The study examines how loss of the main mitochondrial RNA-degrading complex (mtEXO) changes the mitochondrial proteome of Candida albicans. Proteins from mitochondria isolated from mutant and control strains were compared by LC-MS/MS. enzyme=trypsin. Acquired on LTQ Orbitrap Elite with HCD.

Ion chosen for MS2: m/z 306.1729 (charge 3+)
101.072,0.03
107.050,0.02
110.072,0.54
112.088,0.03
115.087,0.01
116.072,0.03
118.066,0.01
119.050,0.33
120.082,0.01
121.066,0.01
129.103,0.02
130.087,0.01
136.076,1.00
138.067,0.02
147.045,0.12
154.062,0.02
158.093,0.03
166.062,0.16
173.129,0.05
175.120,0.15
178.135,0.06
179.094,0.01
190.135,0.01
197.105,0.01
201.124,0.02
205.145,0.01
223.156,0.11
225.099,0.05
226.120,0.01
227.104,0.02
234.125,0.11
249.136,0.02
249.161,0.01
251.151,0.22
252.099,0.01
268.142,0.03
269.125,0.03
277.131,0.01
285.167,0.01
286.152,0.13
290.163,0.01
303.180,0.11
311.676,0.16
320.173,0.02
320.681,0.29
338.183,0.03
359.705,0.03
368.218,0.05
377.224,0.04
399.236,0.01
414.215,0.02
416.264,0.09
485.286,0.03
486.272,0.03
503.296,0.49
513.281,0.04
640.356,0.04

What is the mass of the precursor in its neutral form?
The neutral mass is 915.497 Da, from (m/z − 1.00728) × 3.

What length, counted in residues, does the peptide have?
The peptide is 7 residues long.

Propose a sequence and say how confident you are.
YLHSLQR 0.99

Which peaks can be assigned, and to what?
175.120 y1+
303.180 y2+
416.264 y3+
503.296 y4+
640.356 y5+
320.681 y5++
377.224 y6++
414.215 b3+
158.093 y1-NH3+
285.167 y2-H2O+
286.152 y2-NH3+
399.236 y3-NH3+
485.286 y4-H2O+
486.272 y4-NH3+
311.676 y5-H2O++
368.218 y6-H2O++
249.161 a2+
173.129 internal-SL-CO
197.105 internal-HS-CO
201.124 internal-SL
223.156 internal-LH-CO
225.099 internal-HS
251.151 internal-LH
320.173 internal-LHS-H2O
338.183 internal-LHS
101.072 imm(Q)
110.072 imm(H)
112.088 imm(R-NH3)
136.076 imm(Y)